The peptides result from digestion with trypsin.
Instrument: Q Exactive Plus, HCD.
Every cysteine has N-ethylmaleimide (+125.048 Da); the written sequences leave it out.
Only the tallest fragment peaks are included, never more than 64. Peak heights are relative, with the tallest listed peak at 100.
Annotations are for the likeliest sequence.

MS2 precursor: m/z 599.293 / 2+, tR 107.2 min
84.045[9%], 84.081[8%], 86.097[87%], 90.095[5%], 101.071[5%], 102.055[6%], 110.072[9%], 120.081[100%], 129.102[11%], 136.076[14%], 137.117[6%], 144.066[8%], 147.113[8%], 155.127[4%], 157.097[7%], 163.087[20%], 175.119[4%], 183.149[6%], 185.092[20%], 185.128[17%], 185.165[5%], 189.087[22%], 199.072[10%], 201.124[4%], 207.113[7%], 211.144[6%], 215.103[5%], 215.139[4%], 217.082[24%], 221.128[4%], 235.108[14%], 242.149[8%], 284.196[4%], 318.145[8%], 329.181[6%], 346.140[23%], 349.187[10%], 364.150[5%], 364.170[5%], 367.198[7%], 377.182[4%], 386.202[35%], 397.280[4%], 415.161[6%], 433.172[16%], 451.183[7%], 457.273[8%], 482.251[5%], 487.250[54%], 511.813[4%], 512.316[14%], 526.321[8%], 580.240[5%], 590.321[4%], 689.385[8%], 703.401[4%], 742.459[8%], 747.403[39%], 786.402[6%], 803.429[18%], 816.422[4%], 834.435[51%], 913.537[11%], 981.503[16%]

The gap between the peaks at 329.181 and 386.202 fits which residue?
The gap is 57.021, which matches glycine (G), residue mass 57.021.

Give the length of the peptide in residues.
11 amino acid residues.

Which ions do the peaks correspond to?
* 185.128 = y1 +R(+10)
* 242.149 = y2 +G
* 329.181 = y3 +S
* 386.202 = y4 +G
* 487.250 = y5 +T
* 747.403 = y7 +FL
* 834.435 = y8 +S
* 981.503 = y9 +F
* 217.082 = b2 +DT
* 364.150 = b3 +F
* 451.183 = b4 +S
* 816.422 = y8-H2O
* 482.251 = y9-H2O++
* 199.072 = b2-H2O
* 346.140 = b3-H2O
* 433.172 = b4-H2O
* 580.240 = b5-H2O
* 189.087 = a2
* 207.113 = FS-CO internal
* 215.139 = LT internal
* 235.108 = FS internal
* 86.097 = imm L/I
* 120.081 = imm F

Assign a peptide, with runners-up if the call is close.
DTFSFLTGSGR(+10)
Confidence: confident, 99%

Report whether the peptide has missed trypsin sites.
There are none.

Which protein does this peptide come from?
Electron transfer flavoprotein-ubiquinone oxidoreductase (Etf-QO, Q7JWF1), residues 134 to 144.

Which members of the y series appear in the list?
y1, y2, y3, y4, y5, y7, y8 and y9.

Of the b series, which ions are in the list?
b2, b3 and b4.